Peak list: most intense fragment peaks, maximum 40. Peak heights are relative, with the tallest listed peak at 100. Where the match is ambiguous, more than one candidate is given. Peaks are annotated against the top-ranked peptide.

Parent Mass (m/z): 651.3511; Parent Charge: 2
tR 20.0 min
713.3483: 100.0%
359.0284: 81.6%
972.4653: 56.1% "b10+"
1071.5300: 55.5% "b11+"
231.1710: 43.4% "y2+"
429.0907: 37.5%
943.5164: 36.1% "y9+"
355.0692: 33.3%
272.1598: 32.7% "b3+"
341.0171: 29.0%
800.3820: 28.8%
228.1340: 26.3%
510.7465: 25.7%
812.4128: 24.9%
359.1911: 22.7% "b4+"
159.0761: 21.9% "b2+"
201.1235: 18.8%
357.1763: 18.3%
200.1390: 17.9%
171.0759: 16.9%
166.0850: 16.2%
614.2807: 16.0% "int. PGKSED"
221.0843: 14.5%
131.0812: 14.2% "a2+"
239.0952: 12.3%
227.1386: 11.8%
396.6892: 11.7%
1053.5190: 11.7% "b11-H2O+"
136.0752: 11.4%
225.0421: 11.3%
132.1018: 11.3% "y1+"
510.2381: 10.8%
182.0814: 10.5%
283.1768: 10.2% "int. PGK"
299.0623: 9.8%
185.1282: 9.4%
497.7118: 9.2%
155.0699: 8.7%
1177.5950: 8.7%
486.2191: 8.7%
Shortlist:
* SALSPGKSEDVVL | almost certain
Modifications: none; Error: +0.2 ppm; Backbone bonds with an ion: 6 of 12; Protein: Acrosin-binding protein (ACRBP, Q8NEB7); Location: 516-528; Measured neutral mass: 1300.688 Da; Residues the ladder does not order: S1-A2, P5-D10

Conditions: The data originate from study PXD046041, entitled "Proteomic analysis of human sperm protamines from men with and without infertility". The material is from Homo sapiens. Sample conditions: material: sperm; extract: acid-extracted protamines, gel bands of protamine 1 and 2. Cleaved with chymotrypsin. These spectra were measured on Orbitrap Fusion Lumos.